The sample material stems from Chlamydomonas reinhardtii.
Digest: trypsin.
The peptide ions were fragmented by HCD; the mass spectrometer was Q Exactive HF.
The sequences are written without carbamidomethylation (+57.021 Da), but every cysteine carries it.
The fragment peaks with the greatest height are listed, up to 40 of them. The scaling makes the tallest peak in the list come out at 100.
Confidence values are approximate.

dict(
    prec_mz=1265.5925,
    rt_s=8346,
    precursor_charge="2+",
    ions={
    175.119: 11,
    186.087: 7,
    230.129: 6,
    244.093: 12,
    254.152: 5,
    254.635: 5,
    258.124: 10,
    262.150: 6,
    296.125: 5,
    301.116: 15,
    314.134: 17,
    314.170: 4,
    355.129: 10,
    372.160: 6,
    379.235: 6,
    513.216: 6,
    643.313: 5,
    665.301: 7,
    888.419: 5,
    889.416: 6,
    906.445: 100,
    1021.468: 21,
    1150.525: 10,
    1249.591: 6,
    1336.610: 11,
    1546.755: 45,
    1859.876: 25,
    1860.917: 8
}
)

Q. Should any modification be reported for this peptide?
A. Yes, this peptide has deamidation on N15.

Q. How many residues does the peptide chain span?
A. 24 amino acid residues.

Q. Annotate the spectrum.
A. {"y1 +R": 175.119, "y2 +S": 262.150, "y6": 665.301, "y9 +GAI": 906.445, "y10 +N[Deamidated]": 1021.468, "y11 +E": 1150.525, "y12 +V": 1249.591, "y13 +S": 1336.610, "y15 +PL": 1546.755, "y18 +PTD": 1859.876, "b2 +WA": 258.124, "b3 +N": 372.160, "y9-H2O": 888.419, "y9-NH3": 889.416, "a2": 230.129, "AN internal": 186.087, "NE internal": 244.093, "PTD-H2O internal": 296.125, "NEG internal": 301.116, "PTD internal": 314.134}

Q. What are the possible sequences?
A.
1) WANEGLPTDPLSVEN[Deamidated]GAIMSNASR (0.99)

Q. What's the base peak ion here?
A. m/z 906.445, ion y9, the last 9 residues (GAIMSNASR), charge 1+.

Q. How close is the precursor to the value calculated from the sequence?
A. Theoretical m/z = 1265.5976, thus error = -4.0 ppm.